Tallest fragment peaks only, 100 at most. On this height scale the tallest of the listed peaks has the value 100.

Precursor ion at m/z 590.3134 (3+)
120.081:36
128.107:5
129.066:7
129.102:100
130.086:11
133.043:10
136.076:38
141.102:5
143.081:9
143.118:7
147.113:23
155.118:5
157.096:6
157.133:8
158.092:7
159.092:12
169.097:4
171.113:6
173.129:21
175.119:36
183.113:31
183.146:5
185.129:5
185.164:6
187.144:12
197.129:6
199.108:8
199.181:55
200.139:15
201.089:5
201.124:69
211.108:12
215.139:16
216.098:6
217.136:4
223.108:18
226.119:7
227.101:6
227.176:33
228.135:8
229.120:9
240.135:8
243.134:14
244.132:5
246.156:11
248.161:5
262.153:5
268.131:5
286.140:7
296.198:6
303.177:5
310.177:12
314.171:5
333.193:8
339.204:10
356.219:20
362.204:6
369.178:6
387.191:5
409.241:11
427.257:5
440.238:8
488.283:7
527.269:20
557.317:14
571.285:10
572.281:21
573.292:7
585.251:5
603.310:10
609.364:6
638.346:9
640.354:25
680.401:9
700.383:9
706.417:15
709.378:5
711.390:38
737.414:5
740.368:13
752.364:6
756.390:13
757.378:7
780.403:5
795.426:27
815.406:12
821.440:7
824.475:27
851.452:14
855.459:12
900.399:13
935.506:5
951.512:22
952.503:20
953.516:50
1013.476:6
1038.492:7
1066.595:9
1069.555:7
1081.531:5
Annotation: y1 +R (175.119), y2 +S (262.153), y4 +YF (572.281), y5 +K (700.383), y6 +D (815.406), b2 +II (227.176), b3 +E (356.219), b6 +RDE (756.390), b7 +V (855.459), b9 +VD (1069.555), y1-NH3 (158.092), a2 (199.181), internal-VVD (314.171), imm F (120.081), imm Y (136.076)
Leading candidate: IIERDEVVDKYFSR
Conf.: 0.99
Next best: none
Mods: none
Elemental formula: C79H125N21O25
Theoretical neutral mass: 1767.9155 Da
Share of listed intensity explained: 23%
Backbone bonds with an ion: 9 of 13
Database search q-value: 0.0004
Precursor neutral mass: 1767.918 Da
Likely co-fragmented peptide: KQELEEIC[+57.0215]HDLEAR [z=3] - y2 (246.156), y4 (488.283), y5 (603.310), y6 (740.368), b6 (757.378), y7 (900.399)

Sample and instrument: Digest: trypsin. The measurements used Q Exactive HF as the mass spectrometer and HCD for fragmentation.